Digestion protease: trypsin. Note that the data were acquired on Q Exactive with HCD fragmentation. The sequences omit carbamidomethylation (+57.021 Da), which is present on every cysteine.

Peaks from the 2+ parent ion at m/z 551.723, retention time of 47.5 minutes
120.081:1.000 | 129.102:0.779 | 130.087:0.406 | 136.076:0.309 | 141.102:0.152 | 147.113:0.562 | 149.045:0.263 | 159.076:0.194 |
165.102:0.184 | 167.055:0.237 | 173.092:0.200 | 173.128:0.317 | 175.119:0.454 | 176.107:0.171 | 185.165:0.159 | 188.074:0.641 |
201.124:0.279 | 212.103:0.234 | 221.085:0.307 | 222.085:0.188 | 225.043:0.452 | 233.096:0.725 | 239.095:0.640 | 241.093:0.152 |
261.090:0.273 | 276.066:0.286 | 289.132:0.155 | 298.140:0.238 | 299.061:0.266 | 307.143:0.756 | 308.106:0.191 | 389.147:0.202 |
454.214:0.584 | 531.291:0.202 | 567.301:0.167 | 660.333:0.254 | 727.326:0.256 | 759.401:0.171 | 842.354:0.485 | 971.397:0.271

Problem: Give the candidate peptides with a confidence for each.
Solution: MEDCIFCK
Reliability: 99%

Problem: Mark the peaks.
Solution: immonium F at 120.081; y1-H2O at 129.102; y2 at 307.143; a2 at 233.096; y3 at 454.214; y1 at 147.113; y6 at 842.354; y1-NH3 at 130.087; b2 at 261.090; y7 at 971.397; y5 at 727.326; internal-DCI at 389.147; y4 at 567.301; y2-H2O at 289.132

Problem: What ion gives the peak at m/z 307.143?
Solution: Peak at m/z 307.143, assigned y2: the last 2 residues (CK), charge 1+.

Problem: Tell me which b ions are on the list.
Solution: b2.